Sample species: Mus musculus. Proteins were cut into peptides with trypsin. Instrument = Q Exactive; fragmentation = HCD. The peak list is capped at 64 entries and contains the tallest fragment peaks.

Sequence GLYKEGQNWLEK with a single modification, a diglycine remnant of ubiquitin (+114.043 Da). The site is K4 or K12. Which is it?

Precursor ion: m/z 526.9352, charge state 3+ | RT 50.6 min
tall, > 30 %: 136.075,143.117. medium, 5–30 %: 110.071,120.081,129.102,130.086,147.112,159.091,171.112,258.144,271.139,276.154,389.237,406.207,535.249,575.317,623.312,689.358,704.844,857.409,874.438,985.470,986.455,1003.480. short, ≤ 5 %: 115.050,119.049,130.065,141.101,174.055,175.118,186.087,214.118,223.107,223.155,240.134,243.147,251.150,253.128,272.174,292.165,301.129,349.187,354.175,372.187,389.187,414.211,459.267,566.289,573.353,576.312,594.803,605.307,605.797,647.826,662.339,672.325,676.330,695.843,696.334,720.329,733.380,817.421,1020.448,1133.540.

Assigned site K4: GLYK[GG]EGQNWLEK. Evidence: y1 at 147.112, y7 at 874.438 and y8 at 1003.480. Fits K4. Does not fit K12.

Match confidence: 0.99
Identified fragments: 143.12 = a2 | 136.08 = immonium Y | 1003.48 = y8 | 171.11 = b2 | 147.11 = y1 | 129.10 = y1-H2O | 874.44 = y7 | 258.14 = y2-H2O | 276.15 = y2 | 389.24 = y3 | 704.84 = y10 2+ | 689.36 = y5 | 159.09 = immonium W | 406.21 = int. YK[GG] | 623.31 = y9 2+ | 575.32 = y4 | 130.09 = y1-NH3 | 535.25 = int. YK[GG]E | 985.47 = y8-H2O | 857.41 = y7-NH3 | 696.33 = y10-NH3 2+ | 576.31 = b4 | 372.19 = int. K[GG]E | 301.13 = int. NW | 695.84 = y10-H2O 2+ | 414.21 = int. NWL | 186.09 = int. GQ | 817.42 = y6 | 354.18 = int. K[GG]E-H2O